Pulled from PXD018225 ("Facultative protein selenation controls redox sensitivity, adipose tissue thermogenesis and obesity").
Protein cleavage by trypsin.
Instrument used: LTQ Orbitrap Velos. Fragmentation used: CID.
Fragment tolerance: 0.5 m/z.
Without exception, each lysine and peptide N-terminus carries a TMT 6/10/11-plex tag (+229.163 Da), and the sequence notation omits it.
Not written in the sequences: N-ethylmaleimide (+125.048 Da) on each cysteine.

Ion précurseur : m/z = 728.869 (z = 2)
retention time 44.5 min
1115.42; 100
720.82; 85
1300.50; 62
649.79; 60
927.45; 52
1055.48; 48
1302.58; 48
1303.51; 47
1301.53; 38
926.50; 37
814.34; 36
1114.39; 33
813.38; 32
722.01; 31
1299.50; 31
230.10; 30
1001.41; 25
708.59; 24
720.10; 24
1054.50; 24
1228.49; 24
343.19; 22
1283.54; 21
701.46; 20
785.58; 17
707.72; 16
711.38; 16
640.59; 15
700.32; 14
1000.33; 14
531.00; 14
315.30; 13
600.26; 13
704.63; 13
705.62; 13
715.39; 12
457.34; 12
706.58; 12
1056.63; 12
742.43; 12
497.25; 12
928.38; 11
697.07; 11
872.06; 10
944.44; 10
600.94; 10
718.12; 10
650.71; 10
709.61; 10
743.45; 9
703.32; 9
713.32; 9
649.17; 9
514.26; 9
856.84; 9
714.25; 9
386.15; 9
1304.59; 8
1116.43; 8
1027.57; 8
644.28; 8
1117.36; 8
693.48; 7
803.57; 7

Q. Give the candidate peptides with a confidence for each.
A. INGCAIQCR
Est. probability: 0.99
Also possible: -

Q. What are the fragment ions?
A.
- a1, 315.30
- b1, 343.19
- y2-17, 386.15
- b2, 457.34
- b3-17, 497.25
- b3, 514.26
- y4, 644.28
- y5, 715.39
- prec-18(2+), 720.10
- prec-17(2+), 720.82
- b4, 742.43
- b5, 813.38
- b6, 926.50
- y7, 1000.33
- b7, 1054.50
- y8, 1114.39

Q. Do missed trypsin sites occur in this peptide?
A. Missed cleavages: none.

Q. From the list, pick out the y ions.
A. y4, y5, y7 and y8.